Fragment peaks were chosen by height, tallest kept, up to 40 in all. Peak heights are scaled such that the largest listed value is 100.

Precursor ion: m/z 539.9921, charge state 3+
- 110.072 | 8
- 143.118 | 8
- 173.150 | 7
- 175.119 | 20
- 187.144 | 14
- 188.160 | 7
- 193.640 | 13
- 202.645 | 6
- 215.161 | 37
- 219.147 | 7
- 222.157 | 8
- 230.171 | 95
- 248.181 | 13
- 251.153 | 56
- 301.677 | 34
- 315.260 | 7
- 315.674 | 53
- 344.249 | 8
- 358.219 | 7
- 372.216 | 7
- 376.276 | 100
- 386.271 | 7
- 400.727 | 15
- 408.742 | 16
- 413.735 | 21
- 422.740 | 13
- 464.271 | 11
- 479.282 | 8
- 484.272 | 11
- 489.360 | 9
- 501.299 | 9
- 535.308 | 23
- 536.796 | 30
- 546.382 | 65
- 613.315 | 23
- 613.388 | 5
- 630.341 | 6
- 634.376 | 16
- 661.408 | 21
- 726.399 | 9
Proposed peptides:
* (+229.16)-RDELTLDGIK(+229.16)	0.99
Calculated monoisotopic mass: 1616.9503 Da
Backbone bonds with an ion: 9 of 9
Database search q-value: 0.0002
Organism: Emiliania huxleyi
Precursor neutral mass: 1616.954 Da
Peaks accounted for: 193.64 b(1) 2+, 230.17 whole tag, 251.15 b(2) 2+, 315.67 b(3) 2+, 372.22 b(4) 2+, 376.28 y(1), 386.27 b(1), 413.74 b(5)-H2O 2+, 422.74 b(5) 2+, 479.28 b(6) 2+, 484.27 b(2)-NH3, 489.36 y(2), 501.30 b(2), 536.80 b(7) 2+, 546.38 y(3), 613.32 b(3)-NH3, 630.34 b(3), 661.41 y(4), 726.40 b(4)-NH3

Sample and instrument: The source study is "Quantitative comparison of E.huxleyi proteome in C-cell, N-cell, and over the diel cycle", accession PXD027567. Sample source (organism): Emiliania huxleyi. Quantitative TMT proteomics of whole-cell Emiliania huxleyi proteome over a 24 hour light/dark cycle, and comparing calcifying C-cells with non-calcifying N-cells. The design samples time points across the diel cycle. The peptides result from digestion with trypsin. Fragmentation by HCD; spectra measured on Q Exactive HF.